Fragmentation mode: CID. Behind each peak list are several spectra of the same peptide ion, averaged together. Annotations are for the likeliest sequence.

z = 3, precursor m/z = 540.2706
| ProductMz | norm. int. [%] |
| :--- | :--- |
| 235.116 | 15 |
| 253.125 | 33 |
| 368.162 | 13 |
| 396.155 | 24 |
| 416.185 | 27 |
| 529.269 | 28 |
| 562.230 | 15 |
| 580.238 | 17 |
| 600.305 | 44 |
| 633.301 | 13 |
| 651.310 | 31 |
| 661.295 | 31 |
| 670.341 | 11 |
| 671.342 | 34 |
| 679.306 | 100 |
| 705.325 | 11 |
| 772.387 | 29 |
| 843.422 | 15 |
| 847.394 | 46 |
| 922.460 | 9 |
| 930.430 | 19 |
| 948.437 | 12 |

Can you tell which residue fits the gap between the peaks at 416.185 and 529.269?
gap=113.084; residue=leucine or isoleucine (L/I); residue mass=113.084

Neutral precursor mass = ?
Take the m/z, subtract 1.00728, multiply what remains by 3, and you get 1617.790 Da.

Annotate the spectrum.
253.125 y2 +PH
416.185 y3 +Y
529.269 y4 +L
600.305 y5 +A
671.342 y6 +A
772.387 y7 +T
843.422 y8 +A
396.155 b5
580.238 b7 +PS
679.306 b8 +V
847.394 b10 +PA
948.437 b11 +T
235.116 y2-H2O
922.460 y9-H2O
562.230 b7-H2O
661.295 b8-H2O
930.430 b11-H2O
368.162 a5
651.310 a8

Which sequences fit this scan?
GSGGHPSVPATAALYPH
Confidence in the match: very high

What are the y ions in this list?
y2, y3, y4, y5, y6, y7 and y8.

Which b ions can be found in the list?
b5, b7, b8, b10 and b11.